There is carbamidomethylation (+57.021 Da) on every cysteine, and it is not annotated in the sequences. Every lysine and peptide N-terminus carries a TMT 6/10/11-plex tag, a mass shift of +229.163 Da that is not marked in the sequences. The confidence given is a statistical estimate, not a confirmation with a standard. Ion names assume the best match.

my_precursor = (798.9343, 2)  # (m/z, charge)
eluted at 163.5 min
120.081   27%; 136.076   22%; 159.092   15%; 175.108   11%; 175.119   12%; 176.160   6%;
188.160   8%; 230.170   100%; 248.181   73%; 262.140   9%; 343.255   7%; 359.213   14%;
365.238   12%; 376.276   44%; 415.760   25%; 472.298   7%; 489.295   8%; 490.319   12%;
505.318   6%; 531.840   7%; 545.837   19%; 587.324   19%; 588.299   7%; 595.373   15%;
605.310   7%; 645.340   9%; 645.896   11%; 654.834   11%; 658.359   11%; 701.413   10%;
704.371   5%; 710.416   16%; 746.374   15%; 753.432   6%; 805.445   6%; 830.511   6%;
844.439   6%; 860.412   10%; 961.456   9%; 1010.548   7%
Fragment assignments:
376.276	y1
505.318	y2
753.432	y4
1010.548	y6
359.213	b1
472.298	b2
587.324	b3
658.359	b4
844.439	b5
120.081	Imm-F
159.092	Imm-W
230.170	intact tag
Assignment: EIDAWFTEK
Estimated confidence: 99%
PTMs: only the fixed ones | Elemental formula: C69[13C]8H115N13[15N]2O21 | Precursor mass error: -3.8 ppm | Matched intensity: 42% | Protein match: Zinc fingers and homeoboxes protein 1 (ZHX1, Q9UKY1) | Location: 611-619 | Order not fixed by the main ion series: F6-T7

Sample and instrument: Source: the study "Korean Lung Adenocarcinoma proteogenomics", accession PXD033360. The sample derives from Homo sapiens. Sample details: material: lung tissue; clinical group: never-smoker lung adenocarcinoma without EGFR or ALK alteration; extract: tryptic peptides, high-pH reversed-phase fraction, global proteome; fraction: 17. Proteolytic enzyme: trypsin. For these measurements the instrument was Q Exactive and fragmentation was done by HCD.